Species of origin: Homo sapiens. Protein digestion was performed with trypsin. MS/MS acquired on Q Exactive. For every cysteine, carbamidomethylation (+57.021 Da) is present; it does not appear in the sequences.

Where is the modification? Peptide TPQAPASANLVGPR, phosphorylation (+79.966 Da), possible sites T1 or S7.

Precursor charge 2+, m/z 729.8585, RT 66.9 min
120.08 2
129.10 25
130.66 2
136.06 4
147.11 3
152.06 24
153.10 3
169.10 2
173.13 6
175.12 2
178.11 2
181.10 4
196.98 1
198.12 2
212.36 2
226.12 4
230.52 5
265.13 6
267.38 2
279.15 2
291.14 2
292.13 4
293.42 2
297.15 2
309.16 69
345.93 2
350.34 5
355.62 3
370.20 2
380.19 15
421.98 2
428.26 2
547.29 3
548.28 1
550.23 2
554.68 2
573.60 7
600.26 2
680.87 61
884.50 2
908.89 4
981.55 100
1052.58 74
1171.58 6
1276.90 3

Judged by y9 at 884.50, y10 at 981.55 and y11 at 1052.58, the fit is to T1 and not to S7. The modified residue is T1: T(ph)PQAPASANLVGPR.

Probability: 0.99
Peaks accounted for:
- 981.55: y10
- 1052.58: y11
- 309.16: b3-H3PO4
- 680.87: parent-H3PO4++
- 380.19: b4-H3PO4
- 181.10: b2-H3PO4
- 226.12: int. PQ
- 884.50: y9
- 175.12: y1
- 428.26: y4
- 198.12: int. PQ-CO
- 169.10: int. AP
- 548.28: b6-H3PO4